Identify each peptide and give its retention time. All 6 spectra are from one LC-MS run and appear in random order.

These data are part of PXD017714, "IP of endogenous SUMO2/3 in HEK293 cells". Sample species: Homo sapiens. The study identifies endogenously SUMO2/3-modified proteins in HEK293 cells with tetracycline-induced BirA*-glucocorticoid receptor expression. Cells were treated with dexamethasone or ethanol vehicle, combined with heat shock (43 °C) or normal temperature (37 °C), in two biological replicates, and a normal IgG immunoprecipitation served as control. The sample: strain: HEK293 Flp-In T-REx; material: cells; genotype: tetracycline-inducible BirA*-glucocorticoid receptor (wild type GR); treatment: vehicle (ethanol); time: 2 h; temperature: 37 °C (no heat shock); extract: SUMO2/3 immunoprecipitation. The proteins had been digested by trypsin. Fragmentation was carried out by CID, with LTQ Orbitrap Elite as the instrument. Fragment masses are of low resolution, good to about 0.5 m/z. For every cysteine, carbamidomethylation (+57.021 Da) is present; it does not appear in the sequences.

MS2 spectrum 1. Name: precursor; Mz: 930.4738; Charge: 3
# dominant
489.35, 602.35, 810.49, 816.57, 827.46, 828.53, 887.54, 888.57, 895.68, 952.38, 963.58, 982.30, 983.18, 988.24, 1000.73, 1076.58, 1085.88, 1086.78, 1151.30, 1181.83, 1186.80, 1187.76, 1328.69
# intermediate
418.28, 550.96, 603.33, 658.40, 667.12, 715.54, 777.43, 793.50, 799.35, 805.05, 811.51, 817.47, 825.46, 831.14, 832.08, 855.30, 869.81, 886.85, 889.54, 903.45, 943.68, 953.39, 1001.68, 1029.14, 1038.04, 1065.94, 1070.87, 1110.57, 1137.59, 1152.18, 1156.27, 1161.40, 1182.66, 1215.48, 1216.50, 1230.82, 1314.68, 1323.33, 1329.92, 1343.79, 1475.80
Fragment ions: y4 at 418.28, y5 +A at 489.35, y6 +L at 602.35, y7 +I at 715.54, y8 +T at 816.57, y9 +A at 887.54, y10 +I at 1000.73, y12 +GE at 1186.80, y15++ +FM[Oxidation]Q at 805.05, y18++ +PWA at 982.30, b8 at 827.46, b10 +PW at 1110.57, b12 +AF at 1328.69, b13 +M[Oxidation] at 1475.80, b15++ +QG at 831.14, b16++ +E at 895.68, b19++ +IAT at 1038.04, b21++ +IL at 1151.30, b23++ +AG at 1215.48, b8-NH3 at 810.49, b14-H2O++ at 793.50, b19-H2O++ at 1029.14, b20-H2O++ at 1085.88, y6 isotope at 603.33, b8-NH3 isotope at 811.51, y8 isotope at 817.47, b8 isotope at 828.53, y9 isotope at 888.57, y10 isotope at 1001.68, y12 isotope at 1187.76
Best candidate: CPLVGSNVPWAFM[Oxidation]QGEIATILAGDVK - 99%
Recorded at 58.0 min

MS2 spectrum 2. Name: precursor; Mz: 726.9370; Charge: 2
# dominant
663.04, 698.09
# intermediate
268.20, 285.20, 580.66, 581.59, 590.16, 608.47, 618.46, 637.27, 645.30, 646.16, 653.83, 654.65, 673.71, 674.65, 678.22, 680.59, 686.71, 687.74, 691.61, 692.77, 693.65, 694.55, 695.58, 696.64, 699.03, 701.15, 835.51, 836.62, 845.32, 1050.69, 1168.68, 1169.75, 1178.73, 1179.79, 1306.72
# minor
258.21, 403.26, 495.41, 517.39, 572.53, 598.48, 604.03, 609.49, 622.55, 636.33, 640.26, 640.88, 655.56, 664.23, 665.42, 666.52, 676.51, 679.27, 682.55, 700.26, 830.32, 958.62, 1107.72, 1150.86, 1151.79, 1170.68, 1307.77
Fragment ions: y4 at 403.26, y5 +N at 517.39, y6 +T at 618.46, y9 +LLN at 958.62, y11 +PL at 1168.68, y12++ +R at 663.04, b2 +KR at 285.20, b4 +PL at 495.41, b5 +L at 608.47, b7 +LN at 835.51, b9 +TN at 1050.69, b10 +G at 1107.72, b11 +A at 1178.73, y2-NH3 at 258.21, b2-NH3 at 268.20, b12++ or y12-H2O++ at 653.83, y11 isotope at 1169.75, b11 isotope at 1179.79
Best candidate: KRPLLLNTNGAQK - 99%
Recorded at 17.8 min

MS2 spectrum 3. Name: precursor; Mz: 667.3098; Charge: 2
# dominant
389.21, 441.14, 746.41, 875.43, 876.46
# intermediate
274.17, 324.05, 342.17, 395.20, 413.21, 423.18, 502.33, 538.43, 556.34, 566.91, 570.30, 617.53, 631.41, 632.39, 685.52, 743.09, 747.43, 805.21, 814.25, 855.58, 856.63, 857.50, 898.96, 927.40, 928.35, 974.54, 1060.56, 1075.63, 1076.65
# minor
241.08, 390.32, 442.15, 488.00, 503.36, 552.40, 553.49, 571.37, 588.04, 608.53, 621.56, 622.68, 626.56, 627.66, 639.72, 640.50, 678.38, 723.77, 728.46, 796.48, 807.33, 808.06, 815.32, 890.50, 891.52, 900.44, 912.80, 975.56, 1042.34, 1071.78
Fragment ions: y2 +VR at 274.17, y3 +D at 389.21, y4 +I at 502.33, y5 +E at 631.41, y6 +D at 746.41, y7 +E at 875.43, y8 +V at 974.54, y9 +T at 1075.63, y9++ at 538.43, b9 at 1060.56, y6-H2O at 728.46, y7-H2O at 857.50, b2-H2O at 241.08, b3-H2O at 342.17, b4-H2O at 441.14, b5-H2O at 570.30, b7-H2O at 814.25, b8-H2O at 927.40, y3 isotope at 390.32, b4-H2O isotope at 442.15, y4 isotope at 503.36, b5-H2O isotope at 571.37, y5 isotope at 632.39, y6 isotope at 747.43, b7-H2O isotope at 815.32, y7 isotope at 876.46, b8-H2O isotope at 928.35, y8 isotope at 975.56, y9 isotope at 1076.65
Best candidate: EETVEDEIDVR - 99%
Recorded at 28.4 min

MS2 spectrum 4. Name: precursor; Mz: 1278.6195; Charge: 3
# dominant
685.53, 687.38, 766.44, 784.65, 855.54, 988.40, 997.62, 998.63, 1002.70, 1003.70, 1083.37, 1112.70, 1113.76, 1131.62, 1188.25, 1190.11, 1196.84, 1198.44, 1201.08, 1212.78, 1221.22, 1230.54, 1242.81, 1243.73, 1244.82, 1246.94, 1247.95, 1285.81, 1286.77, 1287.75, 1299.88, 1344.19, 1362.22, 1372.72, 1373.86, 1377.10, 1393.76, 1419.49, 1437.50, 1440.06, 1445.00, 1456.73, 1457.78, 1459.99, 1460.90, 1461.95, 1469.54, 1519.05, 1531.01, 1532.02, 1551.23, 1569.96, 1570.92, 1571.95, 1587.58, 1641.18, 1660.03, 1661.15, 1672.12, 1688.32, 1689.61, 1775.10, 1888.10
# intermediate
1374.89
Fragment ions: y5 at 685.53, y6 +V at 784.65, y7 +A at 855.54, y8 +F at 1002.70, y9 +E at 1131.62, y11 +PG at 1285.81, y12 +S at 1372.72, y13 +S at 1459.99, y14 +A at 1531.01, y15 +E at 1660.03, y16 +D at 1775.10, y17 +L at 1888.10, y25++ at 1419.49, b10 at 997.62, b11 +D at 1112.70, b14 +TQD at 1456.73, b15 +L at 1569.96, b22++ at 1188.25, y8 isotope at 1003.70, b11 isotope at 1113.76, y12 isotope at 1373.86, b14 isotope at 1457.78, y13 isotope at 1460.90, y14 isotope at 1532.02, b15 isotope at 1570.92
Best candidate: SSTIASDHVVDTQDLTEFLDEASSPGEFAVFLLHR - 99%
Recorded at 60.2 min

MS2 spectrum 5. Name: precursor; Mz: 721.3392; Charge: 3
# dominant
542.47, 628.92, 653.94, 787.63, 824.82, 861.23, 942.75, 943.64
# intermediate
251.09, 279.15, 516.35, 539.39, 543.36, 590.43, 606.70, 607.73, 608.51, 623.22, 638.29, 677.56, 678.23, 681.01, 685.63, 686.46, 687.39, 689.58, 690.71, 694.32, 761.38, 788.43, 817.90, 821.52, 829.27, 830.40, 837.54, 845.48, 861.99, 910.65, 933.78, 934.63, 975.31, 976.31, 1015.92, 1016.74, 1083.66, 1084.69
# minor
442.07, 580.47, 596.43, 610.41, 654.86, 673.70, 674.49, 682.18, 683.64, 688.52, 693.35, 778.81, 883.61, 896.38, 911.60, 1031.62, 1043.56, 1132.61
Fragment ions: y7 at 830.40, y9 +SN at 1031.62, y9++ at 516.35, y10 +T at 1132.61, y14++ at 787.63, y15++ +M[Oxidation] at 861.23, y16++ +Y at 942.75, y16+++ at 628.92, y17++ +F at 1015.92, b2 +MF at 279.15, b3 +Y at 442.07, b15++ at 896.38, a2 at 251.09, y16-H2O++ or y16-NH3++ at 933.78
Best candidate: MFYM[Oxidation]LNTLTSNMSQLHSK - 99%
Recorded at 40.2 min

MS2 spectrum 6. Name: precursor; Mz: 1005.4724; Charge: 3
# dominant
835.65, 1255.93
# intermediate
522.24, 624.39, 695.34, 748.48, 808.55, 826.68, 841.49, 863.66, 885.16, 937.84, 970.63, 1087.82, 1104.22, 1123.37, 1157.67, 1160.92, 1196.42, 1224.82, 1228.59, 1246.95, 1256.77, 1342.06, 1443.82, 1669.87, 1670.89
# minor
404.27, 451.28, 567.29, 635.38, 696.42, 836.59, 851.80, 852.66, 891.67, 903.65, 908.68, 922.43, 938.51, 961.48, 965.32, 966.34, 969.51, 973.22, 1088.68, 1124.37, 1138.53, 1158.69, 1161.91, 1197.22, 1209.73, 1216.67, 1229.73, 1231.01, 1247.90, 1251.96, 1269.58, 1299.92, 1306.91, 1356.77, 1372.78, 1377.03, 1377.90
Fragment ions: y4 at 404.27, y5 +Y at 567.29, y6 +G at 624.39, y7 +A at 695.34, y8 +L at 808.55, y11 +SQW at 1209.73, y12 +Y at 1372.78, y16++ at 908.68, y19++ +M[Oxidation]PN at 1087.82, y20++ +A at 1123.37, y23++ +PPA at 1255.93, b8 at 841.49, b16++ at 903.65, b19++ +SQW at 1104.22, b22++ +LAG at 1224.82, y7 isotope at 696.42
Best candidate: EFDLPPAAM[Oxidation]PNTENVYSQWLAGYAASR - 99%
Recorded at 52.3 min